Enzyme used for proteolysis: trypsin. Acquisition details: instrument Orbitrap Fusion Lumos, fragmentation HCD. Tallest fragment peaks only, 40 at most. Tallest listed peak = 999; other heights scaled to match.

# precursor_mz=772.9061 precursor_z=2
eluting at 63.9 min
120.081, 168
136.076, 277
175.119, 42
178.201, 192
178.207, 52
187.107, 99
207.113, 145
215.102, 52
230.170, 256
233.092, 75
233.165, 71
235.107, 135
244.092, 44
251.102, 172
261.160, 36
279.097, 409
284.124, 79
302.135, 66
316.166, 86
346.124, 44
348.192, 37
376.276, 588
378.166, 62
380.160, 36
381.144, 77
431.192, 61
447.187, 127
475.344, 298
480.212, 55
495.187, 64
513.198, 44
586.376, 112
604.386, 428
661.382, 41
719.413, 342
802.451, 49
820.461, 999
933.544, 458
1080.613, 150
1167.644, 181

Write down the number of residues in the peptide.
11 residues long.

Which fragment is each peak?
imm. F 120.081; imm. Y 136.076; int(VS) 187.107; int(SF-CO) 207.113; int(DV) 215.102; whole tag 230.170; int(FI-CO) 233.165; int(SF) 235.107; a2 251.102; int(FI) 261.160; b2 279.097; int(DVS-H2O) 284.124; int(DVS) 302.135; int(TDE) 346.124; int(SFI) 348.192; y1 376.276; b3 378.166; b4-H2O 447.187; y2 475.344; y3-H2O 586.376; y3 604.386; y4 719.413; y5-H2O 802.451; y5 820.461; y6 933.544; y7 1080.613; y8 1167.644

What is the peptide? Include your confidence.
{"YDVSFITDEVK[TMT6plex]": "secure, 99%"}

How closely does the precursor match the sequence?
Error in ppm: +0.2 (calculated m/z 772.9059).

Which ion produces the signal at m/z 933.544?
It is y6 at m/z 933.544: the last 6 residues (ITDEVK), charge 1+.

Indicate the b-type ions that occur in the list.
b2 and b3.

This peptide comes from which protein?
Microsomal triglyceride transfer protein large subunit (Mttp, O08601), residues 511 to 521.